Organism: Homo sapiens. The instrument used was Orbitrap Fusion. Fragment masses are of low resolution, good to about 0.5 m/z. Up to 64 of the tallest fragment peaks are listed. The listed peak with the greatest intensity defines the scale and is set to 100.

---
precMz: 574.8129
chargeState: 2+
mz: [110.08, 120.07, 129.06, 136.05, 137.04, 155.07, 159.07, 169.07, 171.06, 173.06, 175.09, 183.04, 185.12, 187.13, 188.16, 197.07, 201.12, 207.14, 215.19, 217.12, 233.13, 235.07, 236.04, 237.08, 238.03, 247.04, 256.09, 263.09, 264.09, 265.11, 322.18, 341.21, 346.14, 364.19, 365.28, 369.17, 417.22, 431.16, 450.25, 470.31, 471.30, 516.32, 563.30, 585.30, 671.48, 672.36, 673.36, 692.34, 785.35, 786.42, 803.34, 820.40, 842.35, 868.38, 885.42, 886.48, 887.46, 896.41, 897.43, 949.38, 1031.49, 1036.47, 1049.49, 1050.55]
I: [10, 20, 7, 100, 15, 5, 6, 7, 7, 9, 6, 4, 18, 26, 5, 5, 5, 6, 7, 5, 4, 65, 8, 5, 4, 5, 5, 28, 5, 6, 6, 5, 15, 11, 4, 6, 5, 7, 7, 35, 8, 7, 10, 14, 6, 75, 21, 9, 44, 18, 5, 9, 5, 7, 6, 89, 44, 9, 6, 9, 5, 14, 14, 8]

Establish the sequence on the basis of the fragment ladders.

Taking the precursor at m/z 574.8129 with its charge of 2+, we get a neutral mass of 1147.611 Da.

y series (read from the C-terminus; start 19.018, water plus a proton):
y? 185.12: +166.10 = a gap that this step does not resolve
y? 256.09: +70.97 = A
y? 369.17: +113.08 = L/I
y? 470.31: +101.14 = T
y? 585.30: +114.99 = D
y? 672.36: +87.06 = S
y? 785.35: +112.99 = L/I
y? 886.48: +101.13 = T
y? 1049.49: +163.01 = Y
From the last y ion up to MH+: 99.13 = V

b ladder, starting at 1.007 for a proton, read from the N-terminus:
b2 263.09: +262.08 = perhaps D + F, or D + M(+15.99), or M + M, or V + Y (order unknown)
b3 364.19: +101.10 = T

Sequence with mass gaps: VYTLSDTLA<166.10>. Any L could be I.

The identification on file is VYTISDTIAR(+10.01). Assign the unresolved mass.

166.10 = R(+10.01) (calculated 166.109)
Calculated mass 1147.611 Da; observed 1147.611 Da.

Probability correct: 99%
Fragment assignments:
m/z 136.05: imm(Y)
m/z 886.48: y8+
m/z 672.36: y6+
m/z 235.07: a2+
m/z 887.46: y8+ isotope
m/z 785.35: y7+
m/z 470.31: y4+
m/z 263.09: b2+
m/z 673.36: y6+ isotope
m/z 786.42: y7+ isotope
m/z 185.12: y1+
m/z 346.14: b3-H2O+
m/z 585.30: y5+
m/z 1049.49: y9+
m/z 364.19: b3+
m/z 1050.55: y9+ isotope
m/z 471.30: y4+ isotope
m/z 868.38: y8-H2O+
m/z 369.17: y3+
m/z 256.09: y2+
m/z 1031.49: y9-H2O+